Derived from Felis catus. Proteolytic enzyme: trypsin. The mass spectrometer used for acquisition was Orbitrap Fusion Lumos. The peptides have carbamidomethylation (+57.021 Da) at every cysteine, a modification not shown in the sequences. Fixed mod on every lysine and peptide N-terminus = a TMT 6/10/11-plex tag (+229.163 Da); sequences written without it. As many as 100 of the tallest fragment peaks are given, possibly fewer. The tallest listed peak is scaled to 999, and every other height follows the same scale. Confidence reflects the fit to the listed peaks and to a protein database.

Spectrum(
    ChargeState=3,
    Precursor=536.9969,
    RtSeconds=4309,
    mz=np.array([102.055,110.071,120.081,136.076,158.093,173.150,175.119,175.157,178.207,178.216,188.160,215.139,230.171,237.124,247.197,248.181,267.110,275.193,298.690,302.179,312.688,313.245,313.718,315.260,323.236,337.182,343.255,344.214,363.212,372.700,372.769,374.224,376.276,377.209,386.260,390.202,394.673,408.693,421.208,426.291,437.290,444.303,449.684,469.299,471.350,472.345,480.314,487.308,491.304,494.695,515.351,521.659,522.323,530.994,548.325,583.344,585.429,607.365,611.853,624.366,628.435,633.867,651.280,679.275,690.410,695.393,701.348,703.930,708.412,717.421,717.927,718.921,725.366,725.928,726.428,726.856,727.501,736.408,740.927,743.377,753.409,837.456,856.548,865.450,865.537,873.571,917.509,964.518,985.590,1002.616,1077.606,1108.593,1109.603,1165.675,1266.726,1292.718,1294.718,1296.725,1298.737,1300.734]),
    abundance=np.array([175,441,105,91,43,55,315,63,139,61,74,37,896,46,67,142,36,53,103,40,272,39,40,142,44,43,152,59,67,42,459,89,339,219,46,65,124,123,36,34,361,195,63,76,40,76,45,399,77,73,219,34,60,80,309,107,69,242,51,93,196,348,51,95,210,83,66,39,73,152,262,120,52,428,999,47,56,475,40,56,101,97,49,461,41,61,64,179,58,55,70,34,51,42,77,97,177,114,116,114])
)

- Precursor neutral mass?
  1607.969 Da, obtained as 3 × (m/z − 1.00728).

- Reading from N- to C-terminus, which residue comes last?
  R = arginine.

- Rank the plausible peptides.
  LTYEEVLKR (firm, 99%)

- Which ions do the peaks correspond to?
  230.171 tag ion, 736.408 b4, 865.450 b5, 372.769 y4 2+, 437.290 y5 2+, 633.867 y8 2+, 175.119 y1, 607.365 b3, 515.351 y2-NH3, 628.435 y3-NH3, 444.303 b2, 964.518 b6, 102.055 Imm-E, 343.255 b1, 315.260 a1, 583.344 y7 2+, 837.456 a5, 136.076 Imm-Y, 530.994 prec-H2O 3+, 1266.726 y8, 708.412 a4, 1077.606 b7, 873.571 y5, 985.590 y6-NH3, 727.501 y4-NH3, 1002.616 y6, 856.548 y5-NH3, 323.236 y3 2+, 158.093 y1-NH3, 1165.675 y7, 426.291 b2-H2O

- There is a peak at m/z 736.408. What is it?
  Ion: b4. m/z: 736.408. Corresponds to the first 4 residues (LTYE), charge 1+.

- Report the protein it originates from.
  Inter-alpha-trypsin inhibitor heavy chain H1 (ITIH1, A0ABI8AD18), residues 161 to 169.

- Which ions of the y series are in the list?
  y1, y3, y4, y5, y6, y7 and y8.